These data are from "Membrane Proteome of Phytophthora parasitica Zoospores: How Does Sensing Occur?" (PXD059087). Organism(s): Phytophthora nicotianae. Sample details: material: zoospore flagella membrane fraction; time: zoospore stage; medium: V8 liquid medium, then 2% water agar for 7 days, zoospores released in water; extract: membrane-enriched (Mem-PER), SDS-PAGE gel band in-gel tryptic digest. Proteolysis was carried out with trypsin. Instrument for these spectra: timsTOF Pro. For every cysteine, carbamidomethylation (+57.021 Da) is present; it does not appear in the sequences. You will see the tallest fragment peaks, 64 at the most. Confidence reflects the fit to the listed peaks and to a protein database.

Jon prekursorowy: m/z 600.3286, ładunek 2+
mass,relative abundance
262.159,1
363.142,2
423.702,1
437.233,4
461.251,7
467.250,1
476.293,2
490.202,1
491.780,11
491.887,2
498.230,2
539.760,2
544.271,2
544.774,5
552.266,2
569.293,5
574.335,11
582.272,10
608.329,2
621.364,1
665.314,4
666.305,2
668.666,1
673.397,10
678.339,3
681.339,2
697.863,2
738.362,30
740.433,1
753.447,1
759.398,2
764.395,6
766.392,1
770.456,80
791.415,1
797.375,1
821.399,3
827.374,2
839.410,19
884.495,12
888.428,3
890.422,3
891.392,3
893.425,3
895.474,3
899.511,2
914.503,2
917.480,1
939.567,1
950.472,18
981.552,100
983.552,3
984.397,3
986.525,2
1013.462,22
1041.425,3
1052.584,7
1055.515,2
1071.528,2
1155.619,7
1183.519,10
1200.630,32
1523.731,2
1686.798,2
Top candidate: FAPNPVLAQSR
Estimated probability: 99%
Chemical formula: C54H86N16O15
Backbone bonds with an ion: 7 of 10
Measured neutral mass: 1198.643 Da
Residues whose order the peaks leave open: A8-R11
What each peak is: {"y4": 461.251, "y5": 574.335, "b6-H2O": 608.329, "y6": 673.397, "y7": 770.456, "y8": 884.495, "y9": 981.552, "y10": 1052.584}